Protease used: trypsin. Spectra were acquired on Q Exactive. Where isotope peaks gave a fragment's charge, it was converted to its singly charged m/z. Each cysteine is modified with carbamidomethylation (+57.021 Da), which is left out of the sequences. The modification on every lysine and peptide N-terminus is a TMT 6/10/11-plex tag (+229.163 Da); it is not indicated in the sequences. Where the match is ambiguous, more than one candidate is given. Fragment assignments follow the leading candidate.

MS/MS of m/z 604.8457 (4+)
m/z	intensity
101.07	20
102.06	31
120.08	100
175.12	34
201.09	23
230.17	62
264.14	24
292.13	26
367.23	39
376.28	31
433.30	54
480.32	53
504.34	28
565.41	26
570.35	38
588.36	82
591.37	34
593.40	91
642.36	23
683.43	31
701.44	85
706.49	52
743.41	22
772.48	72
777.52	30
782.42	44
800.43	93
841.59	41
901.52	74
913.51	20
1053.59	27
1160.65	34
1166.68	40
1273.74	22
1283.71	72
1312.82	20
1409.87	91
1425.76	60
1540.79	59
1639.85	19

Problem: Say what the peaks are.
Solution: 102.06 is Imm-E, 120.08 is Imm-F, 230.17 is cleaved tag, 367.23 is b1+, 376.28 is y1+, 480.32 is b2+, 565.41 is a3+, 593.40 is b3+, 706.49 is b4+, 777.52 is b5+, 1053.59 is y7+, 1166.68 is y8+, 1425.76 is y11+, 1540.79 is y12+, 1639.85 is y13+

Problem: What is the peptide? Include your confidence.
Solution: HLLLAVDGSDLSESAFRK
Probability: 99%

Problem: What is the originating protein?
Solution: Universal stress protein (H16_A2649, Q0K8E2), residues 4 to 21.

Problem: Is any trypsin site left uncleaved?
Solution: Yes; the enzyme missed 1, after R17.

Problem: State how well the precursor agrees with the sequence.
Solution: Calc. m/z 604.8455, error +0.4 ppm.

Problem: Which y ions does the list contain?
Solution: y1, y7, y8, y11, y12 and y13.